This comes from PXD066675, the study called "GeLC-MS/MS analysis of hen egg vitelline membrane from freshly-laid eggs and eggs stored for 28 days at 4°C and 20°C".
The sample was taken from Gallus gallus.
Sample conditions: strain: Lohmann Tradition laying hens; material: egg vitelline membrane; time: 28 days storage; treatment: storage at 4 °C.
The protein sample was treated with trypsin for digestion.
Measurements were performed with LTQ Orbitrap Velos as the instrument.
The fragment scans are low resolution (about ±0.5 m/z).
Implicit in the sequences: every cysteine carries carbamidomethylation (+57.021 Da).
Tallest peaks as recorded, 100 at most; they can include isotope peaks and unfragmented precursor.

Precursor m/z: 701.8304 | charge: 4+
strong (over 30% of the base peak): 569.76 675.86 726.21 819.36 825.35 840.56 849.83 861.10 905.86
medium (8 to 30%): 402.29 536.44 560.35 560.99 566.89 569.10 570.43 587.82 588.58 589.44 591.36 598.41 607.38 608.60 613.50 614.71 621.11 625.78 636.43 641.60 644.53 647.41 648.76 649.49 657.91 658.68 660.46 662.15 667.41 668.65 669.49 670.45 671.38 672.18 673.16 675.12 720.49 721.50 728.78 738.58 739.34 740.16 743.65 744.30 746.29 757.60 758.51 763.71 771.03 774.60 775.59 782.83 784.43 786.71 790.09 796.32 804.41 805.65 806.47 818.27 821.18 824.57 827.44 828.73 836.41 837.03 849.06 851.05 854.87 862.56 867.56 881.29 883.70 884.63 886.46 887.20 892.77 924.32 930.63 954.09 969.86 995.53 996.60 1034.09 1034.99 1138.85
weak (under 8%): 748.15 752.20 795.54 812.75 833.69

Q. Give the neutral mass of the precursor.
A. Neutral mass = 4 × (m/z − 1.00728) = 2803.292 Da.

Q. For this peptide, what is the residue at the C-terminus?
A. K, lysine.

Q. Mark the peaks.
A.
y5: 591.36
y8 +QEF: 995.53
b14^2: 805.65
b15^2 +S: 849.06
b16^2 +I: 905.86

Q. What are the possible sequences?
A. SRNDFTTRGQSVEMSIQEFGNSWK (99%)

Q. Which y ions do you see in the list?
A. y5 and y8.

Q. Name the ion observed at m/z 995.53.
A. The ion at m/z 995.53 is y8, corresponding to the last 8 residues (QEFGNSWK), charge 1+.